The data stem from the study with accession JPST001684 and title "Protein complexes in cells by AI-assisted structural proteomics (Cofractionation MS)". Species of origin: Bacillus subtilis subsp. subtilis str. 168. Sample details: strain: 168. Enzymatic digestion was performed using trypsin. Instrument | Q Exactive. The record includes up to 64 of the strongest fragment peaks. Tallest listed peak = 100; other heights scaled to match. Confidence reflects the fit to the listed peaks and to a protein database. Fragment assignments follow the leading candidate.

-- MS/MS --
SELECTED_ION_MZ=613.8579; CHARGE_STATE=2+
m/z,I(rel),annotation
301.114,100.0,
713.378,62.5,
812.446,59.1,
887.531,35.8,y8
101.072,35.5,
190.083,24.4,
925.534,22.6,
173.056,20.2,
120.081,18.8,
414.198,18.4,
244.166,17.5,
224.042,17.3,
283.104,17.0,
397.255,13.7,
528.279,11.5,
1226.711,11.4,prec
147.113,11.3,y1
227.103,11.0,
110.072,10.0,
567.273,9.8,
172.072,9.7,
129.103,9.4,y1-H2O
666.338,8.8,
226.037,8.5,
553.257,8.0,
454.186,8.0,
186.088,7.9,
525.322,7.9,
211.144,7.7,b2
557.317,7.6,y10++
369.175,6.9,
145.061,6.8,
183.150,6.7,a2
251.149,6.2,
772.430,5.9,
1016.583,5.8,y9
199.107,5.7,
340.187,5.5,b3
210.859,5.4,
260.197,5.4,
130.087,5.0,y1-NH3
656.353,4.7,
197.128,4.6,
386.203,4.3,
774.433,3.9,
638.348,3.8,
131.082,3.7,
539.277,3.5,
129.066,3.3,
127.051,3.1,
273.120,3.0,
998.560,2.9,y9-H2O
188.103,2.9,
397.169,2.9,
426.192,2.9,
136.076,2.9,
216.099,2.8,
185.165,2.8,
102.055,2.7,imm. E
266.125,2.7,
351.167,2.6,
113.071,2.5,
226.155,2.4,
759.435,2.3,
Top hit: LPEPSSISLRK
Probability: 90%
Modified residues: none; Explained intensity: 15%; Cleavages seen: 4 of 10; From protein: Inositol 2-dehydrogenase/D-chiro-inositol 3-dehydrogenase (iolG, P26935); Position in protein: 250-260; Taxon: Bacillus subtilis; Residues whose order the peaks leave open: P4-R10